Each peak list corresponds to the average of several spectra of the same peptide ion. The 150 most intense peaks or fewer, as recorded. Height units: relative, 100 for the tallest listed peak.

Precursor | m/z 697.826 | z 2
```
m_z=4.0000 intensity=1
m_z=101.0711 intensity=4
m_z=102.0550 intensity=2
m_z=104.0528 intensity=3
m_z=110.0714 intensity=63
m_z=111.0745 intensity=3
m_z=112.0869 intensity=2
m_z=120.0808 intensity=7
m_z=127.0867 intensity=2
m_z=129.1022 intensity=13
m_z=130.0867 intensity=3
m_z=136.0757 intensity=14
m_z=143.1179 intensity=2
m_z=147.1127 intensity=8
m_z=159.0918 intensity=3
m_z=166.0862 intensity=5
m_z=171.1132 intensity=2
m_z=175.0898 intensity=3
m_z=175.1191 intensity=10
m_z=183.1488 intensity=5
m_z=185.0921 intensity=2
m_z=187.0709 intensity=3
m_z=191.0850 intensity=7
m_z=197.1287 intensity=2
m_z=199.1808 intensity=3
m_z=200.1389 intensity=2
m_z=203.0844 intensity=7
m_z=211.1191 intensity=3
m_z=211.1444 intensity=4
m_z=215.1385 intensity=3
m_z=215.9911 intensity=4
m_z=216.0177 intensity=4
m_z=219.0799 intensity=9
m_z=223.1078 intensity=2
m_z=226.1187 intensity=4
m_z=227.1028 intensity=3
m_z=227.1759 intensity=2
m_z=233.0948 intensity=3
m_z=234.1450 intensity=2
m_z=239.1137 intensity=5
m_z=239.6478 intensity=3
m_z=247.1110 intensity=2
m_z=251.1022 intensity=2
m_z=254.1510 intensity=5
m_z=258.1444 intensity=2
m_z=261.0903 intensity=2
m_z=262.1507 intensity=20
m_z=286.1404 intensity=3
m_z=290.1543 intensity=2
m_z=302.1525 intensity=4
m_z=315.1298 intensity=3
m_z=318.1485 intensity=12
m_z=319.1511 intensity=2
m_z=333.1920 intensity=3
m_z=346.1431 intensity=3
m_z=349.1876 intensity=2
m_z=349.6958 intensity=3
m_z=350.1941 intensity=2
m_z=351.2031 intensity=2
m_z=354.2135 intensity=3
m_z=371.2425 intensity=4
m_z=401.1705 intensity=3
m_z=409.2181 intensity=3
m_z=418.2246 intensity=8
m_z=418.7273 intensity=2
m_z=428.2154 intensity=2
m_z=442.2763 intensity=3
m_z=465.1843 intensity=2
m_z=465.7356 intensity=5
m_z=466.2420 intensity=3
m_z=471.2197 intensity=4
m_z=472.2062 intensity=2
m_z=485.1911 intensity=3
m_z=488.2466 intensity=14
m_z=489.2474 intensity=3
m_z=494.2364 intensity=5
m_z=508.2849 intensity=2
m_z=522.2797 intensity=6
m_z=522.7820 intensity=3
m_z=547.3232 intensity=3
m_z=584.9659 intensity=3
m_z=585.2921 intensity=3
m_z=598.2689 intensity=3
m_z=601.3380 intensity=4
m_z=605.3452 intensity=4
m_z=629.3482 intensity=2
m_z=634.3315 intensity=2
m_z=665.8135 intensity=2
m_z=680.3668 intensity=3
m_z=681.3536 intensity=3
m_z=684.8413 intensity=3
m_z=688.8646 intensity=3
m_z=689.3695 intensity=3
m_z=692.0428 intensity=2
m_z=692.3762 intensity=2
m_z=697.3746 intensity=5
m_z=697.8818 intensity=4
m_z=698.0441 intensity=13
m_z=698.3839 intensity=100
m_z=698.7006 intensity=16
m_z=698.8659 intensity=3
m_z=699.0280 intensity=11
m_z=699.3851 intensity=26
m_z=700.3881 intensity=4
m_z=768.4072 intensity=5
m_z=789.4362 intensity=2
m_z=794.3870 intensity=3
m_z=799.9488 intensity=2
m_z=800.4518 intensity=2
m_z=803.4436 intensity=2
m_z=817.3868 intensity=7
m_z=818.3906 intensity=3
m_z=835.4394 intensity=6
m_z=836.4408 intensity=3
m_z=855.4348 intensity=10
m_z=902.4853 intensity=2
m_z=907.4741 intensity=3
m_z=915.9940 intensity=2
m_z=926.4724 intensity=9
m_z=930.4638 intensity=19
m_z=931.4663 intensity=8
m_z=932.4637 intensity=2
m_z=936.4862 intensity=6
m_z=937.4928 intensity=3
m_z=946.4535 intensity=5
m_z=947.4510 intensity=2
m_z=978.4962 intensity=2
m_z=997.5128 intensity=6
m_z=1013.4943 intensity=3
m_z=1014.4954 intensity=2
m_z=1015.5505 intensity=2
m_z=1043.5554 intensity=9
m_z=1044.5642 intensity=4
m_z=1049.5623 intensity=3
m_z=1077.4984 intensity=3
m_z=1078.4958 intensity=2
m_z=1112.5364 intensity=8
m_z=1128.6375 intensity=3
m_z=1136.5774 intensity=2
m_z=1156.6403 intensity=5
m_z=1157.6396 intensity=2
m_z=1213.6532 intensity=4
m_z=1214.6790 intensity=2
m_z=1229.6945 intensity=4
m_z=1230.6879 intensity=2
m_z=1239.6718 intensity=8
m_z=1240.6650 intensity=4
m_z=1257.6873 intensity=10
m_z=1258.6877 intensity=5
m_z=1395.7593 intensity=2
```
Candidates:
1. E[Glu->pyro-Glu]M[Oxidation]ASALSC[Carbamidomethyl]PVGFK (90%)
Elemental formula: C60H95N15O19S2
Calculated mass: 1393.6370 Da
Cleavages seen: 7 of 12
Order not shown by the fragments: E1-M2, A3-S4, S7-C8, P9-V10, G11-F12
Identified fragments: 104.0528: immonium M, 120.0808: immonium F, 129.1022: y1-H2O, 130.0867: y1-NH3, 147.1127: y1, 333.1920: y3-H2O, 351.2031: y3, 547.3232: y5, 794.3870: y7, 907.4741: y8, 978.4962: y9, 1136.5774: y11

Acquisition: This one is from Escherichia coli. Fragmentation mode: HCD.